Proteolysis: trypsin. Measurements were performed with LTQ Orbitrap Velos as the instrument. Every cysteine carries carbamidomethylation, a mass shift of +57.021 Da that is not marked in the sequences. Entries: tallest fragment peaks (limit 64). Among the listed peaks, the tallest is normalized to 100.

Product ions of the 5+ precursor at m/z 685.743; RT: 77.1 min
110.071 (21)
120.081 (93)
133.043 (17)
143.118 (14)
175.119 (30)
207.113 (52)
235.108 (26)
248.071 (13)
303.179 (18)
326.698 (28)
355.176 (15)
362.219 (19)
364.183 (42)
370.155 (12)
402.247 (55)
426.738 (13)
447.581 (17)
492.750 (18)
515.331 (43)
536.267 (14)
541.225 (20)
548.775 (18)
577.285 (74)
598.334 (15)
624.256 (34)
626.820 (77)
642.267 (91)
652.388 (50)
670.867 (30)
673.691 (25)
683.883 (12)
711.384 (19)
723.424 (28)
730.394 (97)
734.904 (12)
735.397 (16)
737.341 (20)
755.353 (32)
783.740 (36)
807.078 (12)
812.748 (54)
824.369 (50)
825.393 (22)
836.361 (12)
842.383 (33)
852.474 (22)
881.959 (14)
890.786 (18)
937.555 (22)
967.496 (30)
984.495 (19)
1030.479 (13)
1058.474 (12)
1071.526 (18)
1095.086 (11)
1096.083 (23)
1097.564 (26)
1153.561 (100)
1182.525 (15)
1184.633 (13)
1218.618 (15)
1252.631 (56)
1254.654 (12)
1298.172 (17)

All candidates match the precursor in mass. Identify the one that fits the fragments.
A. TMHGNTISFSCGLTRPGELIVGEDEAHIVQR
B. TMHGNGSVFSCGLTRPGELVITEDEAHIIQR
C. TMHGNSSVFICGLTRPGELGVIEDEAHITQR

A, that is, TMHGNTISFSCGLTRPGELIVGEDEAHIVQR. The b and y ion matches total 30 for A, 4 for B and 5 for C.

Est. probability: 99%
What each peak is: 175.119 y1, 303.179 y2, 402.247 y3, 515.331 y4, 652.388 y5, 326.698 y5²⁺, 723.424 y6, 362.219 y6²⁺, 852.474 y7, 426.738 y7²⁺, 967.496 y8, 548.775 y9²⁺, 1153.561 y10, 577.285 y10²⁺, 1252.631 y11, 626.820 y11²⁺, 673.691 y18³⁺, 711.384 y19³⁺, 1095.086 y20²⁺, 730.394 y20³⁺, 783.740 y21³⁺, 1218.618 y22²⁺, 812.748 y22³⁺, 890.786 y24³⁺, 370.155 b3, 541.225 b5, 642.267 b6, 755.353 b7, 842.383 b8, 1030.479 b19²⁺, 624.256 b6-H2O, 737.341 b7-H2O, 824.369 b8-H2O, 1058.474 b10-H2O, 207.113 internal SF-CO, 235.108 internal SF, 248.071 internal SC, 110.071 immonium H, 120.081 immonium F, 133.043 immonium C(cam)